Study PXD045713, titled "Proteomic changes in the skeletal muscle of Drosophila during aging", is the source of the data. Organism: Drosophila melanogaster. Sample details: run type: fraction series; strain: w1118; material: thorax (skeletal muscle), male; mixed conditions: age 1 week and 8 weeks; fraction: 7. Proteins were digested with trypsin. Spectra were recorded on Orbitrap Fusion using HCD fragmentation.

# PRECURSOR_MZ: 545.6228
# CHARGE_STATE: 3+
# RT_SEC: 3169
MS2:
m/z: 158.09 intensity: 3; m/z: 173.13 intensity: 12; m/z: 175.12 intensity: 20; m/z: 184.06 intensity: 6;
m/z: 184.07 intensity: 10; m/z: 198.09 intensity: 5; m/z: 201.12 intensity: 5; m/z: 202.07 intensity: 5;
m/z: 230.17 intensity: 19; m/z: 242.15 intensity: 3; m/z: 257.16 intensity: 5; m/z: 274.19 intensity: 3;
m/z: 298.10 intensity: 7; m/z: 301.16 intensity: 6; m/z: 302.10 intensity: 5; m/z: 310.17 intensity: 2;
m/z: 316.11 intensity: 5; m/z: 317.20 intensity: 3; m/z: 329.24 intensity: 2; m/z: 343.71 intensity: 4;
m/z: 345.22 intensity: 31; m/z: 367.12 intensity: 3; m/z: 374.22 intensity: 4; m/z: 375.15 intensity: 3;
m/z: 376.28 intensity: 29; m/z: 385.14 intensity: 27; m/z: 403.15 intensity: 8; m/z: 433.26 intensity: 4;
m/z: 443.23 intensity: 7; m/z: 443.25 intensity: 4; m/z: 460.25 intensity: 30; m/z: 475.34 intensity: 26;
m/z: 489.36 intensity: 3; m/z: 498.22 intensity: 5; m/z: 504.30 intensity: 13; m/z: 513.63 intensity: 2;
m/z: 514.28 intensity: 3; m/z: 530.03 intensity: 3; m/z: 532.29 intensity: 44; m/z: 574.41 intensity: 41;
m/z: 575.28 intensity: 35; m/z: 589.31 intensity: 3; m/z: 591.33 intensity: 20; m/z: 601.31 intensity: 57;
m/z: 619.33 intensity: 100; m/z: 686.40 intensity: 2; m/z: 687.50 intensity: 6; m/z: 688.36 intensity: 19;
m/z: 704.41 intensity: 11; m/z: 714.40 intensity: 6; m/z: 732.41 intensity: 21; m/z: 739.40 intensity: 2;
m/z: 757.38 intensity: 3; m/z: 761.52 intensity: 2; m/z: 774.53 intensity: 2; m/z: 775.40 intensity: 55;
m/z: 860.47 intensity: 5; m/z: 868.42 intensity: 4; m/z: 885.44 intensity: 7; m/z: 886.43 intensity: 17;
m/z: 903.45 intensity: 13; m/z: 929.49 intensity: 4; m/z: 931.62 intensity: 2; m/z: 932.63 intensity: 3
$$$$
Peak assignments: 158.09: y1-17 | 173.13: internal-SL-28 | 175.12: y1 | 201.12: internal-SL | 230.17: cleaved tag | 242.15: internal-LQ | 257.16: y2-17 | 274.19: y2 | 302.10: internal-DDA | 317.20: b1 | 345.22: y3 | 374.22: b2 | 433.26: a3 | 443.23: y4-17 | 443.25: b3-18 | 460.25: y4 | 504.30: a4 | 514.28: b4-18 | 532.29: b4 | 575.28: y5 | 591.33: a5 | 601.31: b5-18 | 619.33: b5 | 688.36: y6 | 704.41: a6 | 714.40: b6-18 | 732.41: b6 | 757.38: y7-18 | 775.40: y7 | 860.47: b7 | 885.44: y8-18 | 886.43: y8-17 | 903.45: y8 | 929.49: b8-18
Candidates:
#1 [TMT6plex]-SGSASLQSLDDAVR - near certain
Calculated monoisotopic mass: 1633.8474 Da; Bonds covered: 12 of 13